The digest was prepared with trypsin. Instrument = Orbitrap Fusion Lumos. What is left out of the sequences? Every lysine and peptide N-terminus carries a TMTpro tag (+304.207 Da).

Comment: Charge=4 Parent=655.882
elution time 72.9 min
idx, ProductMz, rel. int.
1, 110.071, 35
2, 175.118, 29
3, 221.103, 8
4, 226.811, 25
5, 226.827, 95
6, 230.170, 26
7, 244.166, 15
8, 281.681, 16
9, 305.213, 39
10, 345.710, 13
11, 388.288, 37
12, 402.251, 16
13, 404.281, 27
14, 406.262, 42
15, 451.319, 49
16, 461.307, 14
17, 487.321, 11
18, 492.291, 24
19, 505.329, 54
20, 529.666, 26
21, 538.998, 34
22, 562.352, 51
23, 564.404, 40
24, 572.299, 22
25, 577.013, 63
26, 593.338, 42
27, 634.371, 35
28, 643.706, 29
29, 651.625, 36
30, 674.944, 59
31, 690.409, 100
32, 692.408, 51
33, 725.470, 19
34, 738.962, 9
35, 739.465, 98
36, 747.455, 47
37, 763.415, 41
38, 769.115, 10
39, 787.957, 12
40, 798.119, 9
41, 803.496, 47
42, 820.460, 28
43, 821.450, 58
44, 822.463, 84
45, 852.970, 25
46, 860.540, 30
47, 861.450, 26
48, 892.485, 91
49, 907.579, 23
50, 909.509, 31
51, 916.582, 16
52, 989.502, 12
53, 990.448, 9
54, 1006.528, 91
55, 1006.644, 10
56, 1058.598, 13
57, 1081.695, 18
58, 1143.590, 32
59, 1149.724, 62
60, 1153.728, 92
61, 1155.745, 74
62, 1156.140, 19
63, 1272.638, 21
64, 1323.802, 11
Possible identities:
- TVGQLLKEHNAEVTGFIR (0.99)
Modifications: only the fixed ones
Formula: C105[13C]14H196N28[15N]4O33
Calculated mass: 2619.4994 Da
Matched intensity: 54%
Backbone bonds with an ion: 15 of 17
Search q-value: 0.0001
Measured neutral mass: 2619.499 Da
Fragment ions:
m/z 110.071: imm H
m/z 175.118: y1
m/z 305.213: intact tag
m/z 406.262: b1
m/z 487.321: b2-H2O
m/z 492.291: y4
m/z 505.329: b2
m/z 538.998: b9^3+
m/z 562.352: b3
m/z 572.299: y10^2+
m/z 577.013: b10^3+
m/z 593.338: y5
m/z 643.706: b12^3+
m/z 651.625: p-NH3^4+
m/z 674.944: b7^2+
m/z 690.409: b4
m/z 692.408: y6
m/z 739.465: b8^2+
m/z 803.496: b5
m/z 821.450: y7
m/z 852.970: y12^2+
m/z 892.485: y8
m/z 909.509: y13^2+
m/z 916.582: b6
m/z 989.502: y9-NH3
m/z 1006.528: y9
m/z 1058.598: y16^2+
m/z 1143.590: y10
m/z 1272.638: y11